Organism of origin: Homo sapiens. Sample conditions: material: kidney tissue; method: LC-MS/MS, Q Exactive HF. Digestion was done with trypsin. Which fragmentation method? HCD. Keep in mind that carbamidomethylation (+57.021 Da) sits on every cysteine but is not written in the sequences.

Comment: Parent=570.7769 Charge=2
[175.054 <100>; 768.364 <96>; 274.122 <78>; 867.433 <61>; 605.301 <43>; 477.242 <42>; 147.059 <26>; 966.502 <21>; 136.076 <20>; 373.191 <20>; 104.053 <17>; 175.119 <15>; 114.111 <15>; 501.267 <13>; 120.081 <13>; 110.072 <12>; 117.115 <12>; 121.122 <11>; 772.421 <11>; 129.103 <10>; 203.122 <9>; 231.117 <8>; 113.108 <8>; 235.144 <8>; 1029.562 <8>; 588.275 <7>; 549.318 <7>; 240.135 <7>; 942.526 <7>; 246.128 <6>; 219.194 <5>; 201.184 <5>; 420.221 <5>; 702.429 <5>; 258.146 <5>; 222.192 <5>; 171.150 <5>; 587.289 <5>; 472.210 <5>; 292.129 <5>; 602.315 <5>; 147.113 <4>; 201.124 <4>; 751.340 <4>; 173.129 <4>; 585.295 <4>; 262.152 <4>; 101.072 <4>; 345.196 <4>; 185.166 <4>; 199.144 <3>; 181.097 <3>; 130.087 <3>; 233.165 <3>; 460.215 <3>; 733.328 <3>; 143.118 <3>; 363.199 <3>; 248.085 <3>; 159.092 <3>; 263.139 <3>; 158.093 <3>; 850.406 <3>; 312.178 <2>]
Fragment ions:
175.12	y1+
262.15	y2+
363.20	y3+
420.22	y4+
477.24	y5+
605.30	y6+
768.36	y7+
867.43	y8+
966.50	y9+
175.05	b1+
274.12	b2+
373.19	b3+
158.09	y1-NH3+
460.22	y5-NH3+
587.29	y6-H2O+
588.28	y6-NH3+
751.34	y7-NH3+
850.41	y8-NH3+
147.06	a1+
246.13	a2+
345.20	a3+
171.15	int VV-CO
199.14	int VV
235.14	int VY-CO
263.14	int VY
292.13	int YQ
101.07	imm(Q)
104.05	imm(M)
136.08	imm(Y)
Possible peptides: {"(carb)-MVVYQGGTSR": "99%"}
Precursor mass error: -0.1 ppm | Share of listed intensity explained: 73% | Bonds covered: 9 of 9 | From protein: Villin-1 (VIL1, P09327) | Residues the ladder does not order: none